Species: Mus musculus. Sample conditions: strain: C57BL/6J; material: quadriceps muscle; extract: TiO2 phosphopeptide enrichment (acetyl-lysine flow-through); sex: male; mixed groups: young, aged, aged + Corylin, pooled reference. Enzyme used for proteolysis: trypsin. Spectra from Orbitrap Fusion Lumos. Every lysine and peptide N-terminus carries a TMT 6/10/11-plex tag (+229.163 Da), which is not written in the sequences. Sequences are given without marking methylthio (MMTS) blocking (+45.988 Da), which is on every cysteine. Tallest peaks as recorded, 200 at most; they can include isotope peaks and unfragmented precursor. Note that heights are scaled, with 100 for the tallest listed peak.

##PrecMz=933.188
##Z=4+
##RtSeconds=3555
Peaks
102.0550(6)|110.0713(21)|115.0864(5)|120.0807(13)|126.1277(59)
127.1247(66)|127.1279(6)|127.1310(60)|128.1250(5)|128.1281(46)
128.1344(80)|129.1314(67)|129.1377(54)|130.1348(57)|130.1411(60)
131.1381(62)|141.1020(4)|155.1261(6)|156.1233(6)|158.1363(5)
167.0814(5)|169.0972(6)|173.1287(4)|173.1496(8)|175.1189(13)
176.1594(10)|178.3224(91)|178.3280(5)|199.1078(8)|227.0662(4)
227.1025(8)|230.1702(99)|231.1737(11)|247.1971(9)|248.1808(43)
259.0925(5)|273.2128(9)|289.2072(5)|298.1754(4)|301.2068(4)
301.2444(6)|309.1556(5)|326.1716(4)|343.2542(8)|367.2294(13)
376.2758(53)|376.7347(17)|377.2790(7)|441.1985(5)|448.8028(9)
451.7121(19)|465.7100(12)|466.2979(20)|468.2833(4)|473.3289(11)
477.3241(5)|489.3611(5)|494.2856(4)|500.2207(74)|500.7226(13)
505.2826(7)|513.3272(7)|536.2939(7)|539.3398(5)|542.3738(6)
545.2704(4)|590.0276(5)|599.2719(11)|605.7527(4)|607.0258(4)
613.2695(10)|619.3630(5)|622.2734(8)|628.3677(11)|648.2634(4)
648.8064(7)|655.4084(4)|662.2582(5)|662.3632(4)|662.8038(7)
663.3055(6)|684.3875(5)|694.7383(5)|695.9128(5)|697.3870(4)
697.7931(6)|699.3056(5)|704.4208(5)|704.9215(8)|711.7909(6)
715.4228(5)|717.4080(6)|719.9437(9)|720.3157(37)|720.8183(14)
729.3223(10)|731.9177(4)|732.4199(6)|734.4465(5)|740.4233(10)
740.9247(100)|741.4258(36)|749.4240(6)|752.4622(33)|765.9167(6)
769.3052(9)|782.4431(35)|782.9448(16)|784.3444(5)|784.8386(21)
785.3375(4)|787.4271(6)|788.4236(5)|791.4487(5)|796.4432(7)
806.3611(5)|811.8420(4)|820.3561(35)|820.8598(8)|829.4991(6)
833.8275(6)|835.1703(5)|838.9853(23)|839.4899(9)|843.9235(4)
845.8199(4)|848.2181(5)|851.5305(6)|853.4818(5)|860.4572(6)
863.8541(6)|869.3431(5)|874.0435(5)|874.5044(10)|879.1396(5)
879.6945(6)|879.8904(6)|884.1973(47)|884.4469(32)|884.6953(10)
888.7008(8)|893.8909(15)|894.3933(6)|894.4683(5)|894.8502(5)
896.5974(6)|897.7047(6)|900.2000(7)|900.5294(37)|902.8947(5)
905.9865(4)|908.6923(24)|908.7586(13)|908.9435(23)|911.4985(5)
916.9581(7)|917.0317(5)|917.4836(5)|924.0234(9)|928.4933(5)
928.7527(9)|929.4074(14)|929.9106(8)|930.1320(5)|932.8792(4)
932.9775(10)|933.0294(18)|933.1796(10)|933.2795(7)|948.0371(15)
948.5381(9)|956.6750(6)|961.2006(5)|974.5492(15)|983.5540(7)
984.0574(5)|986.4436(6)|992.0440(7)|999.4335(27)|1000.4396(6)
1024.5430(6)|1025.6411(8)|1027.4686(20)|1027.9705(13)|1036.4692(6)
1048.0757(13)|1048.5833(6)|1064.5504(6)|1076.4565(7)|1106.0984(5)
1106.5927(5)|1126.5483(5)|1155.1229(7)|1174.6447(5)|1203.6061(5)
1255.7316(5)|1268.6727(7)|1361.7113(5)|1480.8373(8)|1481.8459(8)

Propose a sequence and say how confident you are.
HRECES(+79.97)PEVDEAFALT(+79.97)PQTEEKYK
Certainty: almost certain

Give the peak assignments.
[(740.9247, "y8++"), (230.1702, "intact tag"), (128.1344, "tag reporter"), (500.2207, "b6-H3PO4++"), (129.1314, "tag reporter"), (127.1247, "tag reporter"), (131.1381, "tag reporter"), (130.1411, "tag reporter"), (127.1310, "tag reporter"), (126.1277, "tag reporter"), (130.1348, "tag reporter"), (129.1377, "tag reporter"), (376.2758, "y1"), (128.1281, "tag reporter"), (720.3157, "b10-H3PO4++"), (741.4258, "y8++ isotope"), (820.3561, "b12-H3PO4++"), (782.4431, "y9-H3PO4++"), (999.4335, "b6-H3PO4"), (908.6923, "parent-H3PO4++++"), (908.9435, "parent-H3PO4++++ isotope"), (838.9853, "y10-H3PO4++"), (110.0713, "immonium H"), (784.8386, "b11-H3PO4++"), (782.9448, "y9-H3PO4++ isotope"), (948.0371, "y12-H3PO4++"), (893.8909, "b13-H3PO4++"), (720.8183, "b10-H3PO4++ isotope"), (929.4074, "b14-H3PO4++"), (500.7226, "b6-H3PO4++ isotope"), (367.2294, "b1"), (120.0807, "immonium F"), (1048.0757, "y14-H3PO4++"), (465.7100, "b5++"), (231.1737, "intact tag isotope"), (628.3677, "y6++"), (613.2695, "b8-H3PO4++"), (874.5044, "y11-H3PO4++"), (933.1796, "parent++++"), (948.5381, "y12-H3PO4++ isotope"), (448.8028, "y3++"), (839.4899, "y10-H3PO4++ isotope"), (769.3052, "b10++"), (929.9106, "b14-H3PO4++ isotope"), (199.1078, "int PE-CO"), (227.1025, "int PE"), (1480.8373, "y8"), (1481.8459, "y8 isotope"), (820.8598, "b12-H3PO4++ isotope"), (1025.6411, "y4"), (983.5540, "y13-H3PO4++"), (662.8038, "b9-H3PO4++"), (1155.1229, "y16-H3PO4++"), (513.3272, "y4++"), (377.2790, "y1 isotope"), (1076.4565, "b16-H3PO4++"), (1000.4396, "b6-H3PO4 isotope"), (896.5974, "y3"), (1048.5833, "y14-H3PO4++ isotope"), (711.7909, "b9++"), (833.8275, "b11++"), (894.3933, "b13-H3PO4++ isotope"), (732.4199, "y8-H2O++ isotope"), (663.3055, "b9-H3PO4++ isotope"), (127.1279, "tag reporter"), (102.0550, "immonium E"), (441.1985, "int PEVD"), (539.3398, "y2"), (259.0925, "int EE"), (869.3431, "b12++"), (619.3630, "y6-H2O++"), (1255.7316, "y6"), (784.3444, "b4-NH3"), (984.0574, "y13-H3PO4++ isotope"), (662.2582, "b8++"), (128.1250, "tag reporter"), (326.1716, "int PEV"), (494.2856, "y8+++"), (731.9177, "y8-H2O++"), (785.3375, "b11-H3PO4++ isotope")]

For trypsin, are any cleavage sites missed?
The chain stayed uncut after R2 and K22, which makes 2.